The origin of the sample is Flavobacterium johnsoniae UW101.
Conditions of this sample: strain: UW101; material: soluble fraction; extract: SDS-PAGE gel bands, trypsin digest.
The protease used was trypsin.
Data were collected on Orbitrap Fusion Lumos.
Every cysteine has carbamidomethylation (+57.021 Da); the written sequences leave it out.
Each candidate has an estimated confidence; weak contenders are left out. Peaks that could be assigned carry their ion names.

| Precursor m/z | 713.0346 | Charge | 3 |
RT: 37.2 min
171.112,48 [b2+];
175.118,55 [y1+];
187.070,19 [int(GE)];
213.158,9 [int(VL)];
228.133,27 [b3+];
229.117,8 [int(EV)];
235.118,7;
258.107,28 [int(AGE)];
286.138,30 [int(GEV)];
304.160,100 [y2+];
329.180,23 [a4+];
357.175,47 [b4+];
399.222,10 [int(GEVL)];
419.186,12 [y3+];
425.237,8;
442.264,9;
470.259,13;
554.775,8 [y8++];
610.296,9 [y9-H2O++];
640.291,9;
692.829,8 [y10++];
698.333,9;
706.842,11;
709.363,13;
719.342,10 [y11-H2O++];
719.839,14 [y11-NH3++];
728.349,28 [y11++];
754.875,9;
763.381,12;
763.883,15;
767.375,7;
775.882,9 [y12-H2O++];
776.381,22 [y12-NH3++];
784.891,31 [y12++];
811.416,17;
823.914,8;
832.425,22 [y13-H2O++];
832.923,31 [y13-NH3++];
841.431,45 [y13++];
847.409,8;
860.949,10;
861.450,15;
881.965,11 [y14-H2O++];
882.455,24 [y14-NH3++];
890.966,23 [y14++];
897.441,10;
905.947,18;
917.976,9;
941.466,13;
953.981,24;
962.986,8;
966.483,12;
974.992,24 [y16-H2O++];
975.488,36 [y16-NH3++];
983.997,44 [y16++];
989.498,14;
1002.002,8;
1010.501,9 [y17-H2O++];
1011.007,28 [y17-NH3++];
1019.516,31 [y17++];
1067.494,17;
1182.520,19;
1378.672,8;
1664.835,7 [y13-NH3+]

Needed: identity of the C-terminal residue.
R (arginine).

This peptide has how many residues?
Number of residues: 18.

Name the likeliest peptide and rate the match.
VAGEVLIAFETEFRRDER
ID confidence: 99%

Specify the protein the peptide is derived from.
Small ribosomal subunit protein bS6 (rpsF, A5FE77), residues 67 to 84.

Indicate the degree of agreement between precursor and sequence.
Calculated m/z 713.0394 implies an error of -6.7 ppm.

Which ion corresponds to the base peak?
That's y2+ at m/z 304.160, in other words the last 2 residues (ER), charge 1+.

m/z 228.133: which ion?
You are looking at b3+ at m/z 228.133, which corresponds to the first 3 residues (VAG), charge 1+.